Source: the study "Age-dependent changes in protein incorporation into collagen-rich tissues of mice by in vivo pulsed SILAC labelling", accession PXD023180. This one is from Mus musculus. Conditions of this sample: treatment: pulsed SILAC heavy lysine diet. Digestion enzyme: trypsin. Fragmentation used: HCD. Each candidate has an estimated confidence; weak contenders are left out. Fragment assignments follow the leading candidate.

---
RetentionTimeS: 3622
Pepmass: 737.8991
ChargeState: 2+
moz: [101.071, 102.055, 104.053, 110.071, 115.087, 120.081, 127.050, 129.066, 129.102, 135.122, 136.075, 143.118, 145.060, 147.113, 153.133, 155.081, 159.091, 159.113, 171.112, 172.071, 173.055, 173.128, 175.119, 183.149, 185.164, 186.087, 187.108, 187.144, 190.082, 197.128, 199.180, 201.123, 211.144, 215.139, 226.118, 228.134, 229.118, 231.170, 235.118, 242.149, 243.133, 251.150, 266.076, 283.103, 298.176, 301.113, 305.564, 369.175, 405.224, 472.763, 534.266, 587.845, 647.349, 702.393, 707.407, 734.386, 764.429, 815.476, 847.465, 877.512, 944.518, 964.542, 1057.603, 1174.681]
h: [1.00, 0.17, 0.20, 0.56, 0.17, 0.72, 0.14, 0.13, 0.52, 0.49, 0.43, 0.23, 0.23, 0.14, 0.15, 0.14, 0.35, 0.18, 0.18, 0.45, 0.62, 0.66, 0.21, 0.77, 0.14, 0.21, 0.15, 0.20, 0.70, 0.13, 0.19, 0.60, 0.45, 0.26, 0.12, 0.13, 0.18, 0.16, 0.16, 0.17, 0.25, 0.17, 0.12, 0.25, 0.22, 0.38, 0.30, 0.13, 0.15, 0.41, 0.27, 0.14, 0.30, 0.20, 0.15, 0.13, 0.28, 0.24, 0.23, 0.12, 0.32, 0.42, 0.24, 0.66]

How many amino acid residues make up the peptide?
A total of 14 residues.

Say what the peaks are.
101.071 is imm Q, 102.055 is imm E, 110.071 is imm H, 145.060 is a2, 173.055 is b2, 231.170 is y2, 283.103 is b3-H2O, 298.176 is int. PLS, 301.113 is b3, 405.224 is int. LGPH, 587.845 is y11^2, 707.407 is y6, 764.429 is y7, 877.512 is y8, 964.542 is y9, 1174.681 is y11

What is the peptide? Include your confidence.
#1 DGQPLSLGPHIEIV [99%]

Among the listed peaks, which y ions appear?
y2, y6, y7, y8, y9 and y11.

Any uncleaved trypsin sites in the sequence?
Zero.

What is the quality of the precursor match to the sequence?
Calc. m/z 737.8986, error +0.6 ppm.